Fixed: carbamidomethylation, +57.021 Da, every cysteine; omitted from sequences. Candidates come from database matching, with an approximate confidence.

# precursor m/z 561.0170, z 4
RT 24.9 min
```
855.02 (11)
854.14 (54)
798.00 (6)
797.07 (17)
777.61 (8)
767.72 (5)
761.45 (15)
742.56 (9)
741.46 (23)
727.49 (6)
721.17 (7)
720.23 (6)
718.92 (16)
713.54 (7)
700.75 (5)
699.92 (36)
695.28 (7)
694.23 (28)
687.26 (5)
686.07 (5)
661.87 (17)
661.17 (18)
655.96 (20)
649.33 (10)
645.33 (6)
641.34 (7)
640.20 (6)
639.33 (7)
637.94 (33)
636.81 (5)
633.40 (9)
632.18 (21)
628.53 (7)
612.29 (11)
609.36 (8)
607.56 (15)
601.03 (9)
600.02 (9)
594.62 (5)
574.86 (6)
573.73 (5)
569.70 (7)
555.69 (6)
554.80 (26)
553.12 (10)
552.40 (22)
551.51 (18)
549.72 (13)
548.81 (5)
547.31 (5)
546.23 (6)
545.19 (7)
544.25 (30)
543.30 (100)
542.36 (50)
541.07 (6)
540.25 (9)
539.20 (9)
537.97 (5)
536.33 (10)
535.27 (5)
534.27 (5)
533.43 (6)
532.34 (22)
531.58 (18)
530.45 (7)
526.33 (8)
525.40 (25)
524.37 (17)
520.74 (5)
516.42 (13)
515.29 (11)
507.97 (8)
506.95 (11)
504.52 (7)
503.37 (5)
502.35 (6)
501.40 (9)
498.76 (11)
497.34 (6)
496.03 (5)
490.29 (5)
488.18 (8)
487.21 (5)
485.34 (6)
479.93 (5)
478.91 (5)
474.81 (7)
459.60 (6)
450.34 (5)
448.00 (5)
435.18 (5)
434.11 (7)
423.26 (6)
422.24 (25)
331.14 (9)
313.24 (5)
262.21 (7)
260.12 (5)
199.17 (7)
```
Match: SGDAIDQIHAHYGGVANLCSR, 0.99
Molecular formula: C93H145N31O32S; Calculated monoisotopic mass: 2240.0393 Da; Precursor mass error: -0.2 ppm; Matched intensity: 20%; Cleavages seen: 9 of 20; Source protein: Calcium-transporting ATPase (ATP2B4, A0A9L0R4P2); Observed mass: 2240.039 Da
Fragment assignments: 260.12 (b3) | 262.21 (y2) | 331.14 (b4) | 422.24 (y3) | 423.26 (y3 M+1) | 535.27 (y4) | 637.94 (y17(3+)) | 649.33 (y5) | 699.92 (y19(3+)) | 718.92 (y20(3+)) | 761.45 (b15(2+)) | 797.07 (b16(2+)) | 854.14 (b17(2+))

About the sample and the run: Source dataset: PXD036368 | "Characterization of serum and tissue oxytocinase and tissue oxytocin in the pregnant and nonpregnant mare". The sample is from Equus caballus. Proteins were subjected to digestion with trypsin. Measured on Orbitrap Fusion. Fragments were measured at unit resolution, so match them within 0.5 m/z.